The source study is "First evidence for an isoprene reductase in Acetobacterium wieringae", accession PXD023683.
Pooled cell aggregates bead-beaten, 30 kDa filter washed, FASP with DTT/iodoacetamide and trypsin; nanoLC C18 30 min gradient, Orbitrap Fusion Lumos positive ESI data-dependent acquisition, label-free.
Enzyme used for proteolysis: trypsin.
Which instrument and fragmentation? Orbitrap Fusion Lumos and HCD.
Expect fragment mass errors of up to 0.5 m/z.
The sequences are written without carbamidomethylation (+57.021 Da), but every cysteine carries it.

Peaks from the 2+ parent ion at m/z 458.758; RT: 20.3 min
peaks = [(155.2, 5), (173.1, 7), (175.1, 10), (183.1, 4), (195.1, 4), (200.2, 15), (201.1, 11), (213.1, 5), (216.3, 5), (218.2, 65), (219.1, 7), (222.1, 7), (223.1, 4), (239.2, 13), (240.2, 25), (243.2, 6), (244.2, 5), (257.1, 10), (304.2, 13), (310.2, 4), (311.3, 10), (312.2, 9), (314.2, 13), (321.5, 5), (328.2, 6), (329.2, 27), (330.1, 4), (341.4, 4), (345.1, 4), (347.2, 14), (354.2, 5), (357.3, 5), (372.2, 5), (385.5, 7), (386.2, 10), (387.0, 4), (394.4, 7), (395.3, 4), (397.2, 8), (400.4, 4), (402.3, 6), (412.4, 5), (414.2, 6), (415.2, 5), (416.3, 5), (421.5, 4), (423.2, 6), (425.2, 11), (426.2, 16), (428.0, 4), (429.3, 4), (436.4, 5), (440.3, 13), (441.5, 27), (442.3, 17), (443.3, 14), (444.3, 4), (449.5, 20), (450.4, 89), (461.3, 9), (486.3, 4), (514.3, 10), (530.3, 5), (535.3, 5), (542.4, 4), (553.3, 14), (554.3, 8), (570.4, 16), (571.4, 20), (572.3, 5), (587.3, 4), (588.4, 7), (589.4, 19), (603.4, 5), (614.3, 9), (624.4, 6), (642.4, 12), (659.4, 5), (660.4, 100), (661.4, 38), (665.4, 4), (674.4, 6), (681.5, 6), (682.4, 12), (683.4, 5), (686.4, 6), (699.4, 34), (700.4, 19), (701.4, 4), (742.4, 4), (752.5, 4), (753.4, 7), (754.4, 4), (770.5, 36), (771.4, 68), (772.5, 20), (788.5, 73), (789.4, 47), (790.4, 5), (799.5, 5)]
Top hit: KQAELEAK - moderate, 80% or none of these - very weak, 20%
Measured neutral mass: 915.501 Da
What each peak is: y2-H2O 200.2, y2 218.2, b2-H2O 239.2, b2-NH3 240.2, b2 257.1, b3-H2O 310.2, b3-NH3 311.3, b3 328.2, y3-H2O 329.2, y3 347.2, b4-NH3 440.3, b5-NH3 553.3, b5 570.4, y5-H2O 571.4, y5 589.4, y6-H2O 642.4, y6 660.4, y6 13C 661.4, b6-H2O 681.5, b6-NH3 682.4, b6-NH3 13C 683.4, b6 699.4, b6 13C 700.4, b7-H2O 752.5, b7-NH3 753.4, b7-NH3 13C 754.4, b7 770.5, y7-NH3 771.4, y7-NH3 13C 772.5, y7 788.5, y7 13C 789.4